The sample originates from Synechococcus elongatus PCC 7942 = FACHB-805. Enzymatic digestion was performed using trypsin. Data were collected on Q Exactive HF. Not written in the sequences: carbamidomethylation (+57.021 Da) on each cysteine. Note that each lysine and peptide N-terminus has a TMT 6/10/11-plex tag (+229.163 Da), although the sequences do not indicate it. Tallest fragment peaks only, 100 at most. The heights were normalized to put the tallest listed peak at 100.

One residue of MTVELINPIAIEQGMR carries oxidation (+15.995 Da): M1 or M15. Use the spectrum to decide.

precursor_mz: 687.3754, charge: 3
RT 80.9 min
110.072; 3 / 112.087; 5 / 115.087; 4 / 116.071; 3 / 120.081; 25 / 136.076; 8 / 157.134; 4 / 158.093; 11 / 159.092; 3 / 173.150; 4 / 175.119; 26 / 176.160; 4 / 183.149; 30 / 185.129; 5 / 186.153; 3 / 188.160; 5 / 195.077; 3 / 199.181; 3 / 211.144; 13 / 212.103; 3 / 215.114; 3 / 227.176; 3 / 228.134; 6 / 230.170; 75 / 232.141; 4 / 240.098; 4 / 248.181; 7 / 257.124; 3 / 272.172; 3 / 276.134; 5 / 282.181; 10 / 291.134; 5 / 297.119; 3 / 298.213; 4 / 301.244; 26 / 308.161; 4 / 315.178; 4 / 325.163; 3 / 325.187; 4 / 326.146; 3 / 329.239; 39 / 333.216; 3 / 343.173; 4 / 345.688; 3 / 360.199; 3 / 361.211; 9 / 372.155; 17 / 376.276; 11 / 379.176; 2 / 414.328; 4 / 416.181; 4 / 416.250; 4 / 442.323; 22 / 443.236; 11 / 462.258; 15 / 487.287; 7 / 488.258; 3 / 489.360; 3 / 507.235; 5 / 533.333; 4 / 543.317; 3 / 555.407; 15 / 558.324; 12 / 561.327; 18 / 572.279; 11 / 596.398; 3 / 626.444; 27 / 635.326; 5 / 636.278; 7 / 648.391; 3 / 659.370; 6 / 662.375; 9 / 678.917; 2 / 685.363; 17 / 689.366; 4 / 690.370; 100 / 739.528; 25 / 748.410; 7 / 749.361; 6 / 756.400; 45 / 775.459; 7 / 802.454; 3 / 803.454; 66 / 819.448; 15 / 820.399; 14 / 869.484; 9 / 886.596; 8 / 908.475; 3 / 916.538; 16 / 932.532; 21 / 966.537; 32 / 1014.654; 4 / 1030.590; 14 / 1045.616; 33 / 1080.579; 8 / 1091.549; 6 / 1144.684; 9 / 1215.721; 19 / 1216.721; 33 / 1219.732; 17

Judged by b3 at 561.327, b4 at 690.370 and b5 at 803.454, the fit is to M15 and not to M1. The modification resides on M15; written in full, MTVELINPIAIEQGM[Oxidation]R.

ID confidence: 98%
Fragment annotation:
690.37  b4
230.17  cleaved tag
803.45  b5
756.40  y7-CH4SO
966.54  y9-CH4SO
175.12  y1
561.33  b3
685.36  y6-CH4SO
916.54  b6
462.26  b2
820.40  y7
1030.59  b7
443.24  y4-CH4SO
158.09  y1-NH3
572.28  y5-CH4SO
282.18  internal PIA
662.38  a4
869.48  y8-CH4SO
361.21  b1
1080.58  y10-CH4SO
775.46  a5
636.28  y5
749.36  y6
112.09  immonium R-NH3
507.24  y4
533.33  a3
325.19  internal INP
298.21  internal IAI
315.18  y3-CH4SO
333.22  a1
543.32  b3-H2O
379.18  y3
Likely co-fragmented peptide: VILALFQQGR [z=2] - y2 232.14, y3 360.20, b2 442.32, y4 488.26, b3 555.41, b4 626.44, y5 635.33, b5 739.53, y6 748.41, y7 819.45, b6 886.60, y8 932.53, b7 1014.65, y9 1045.62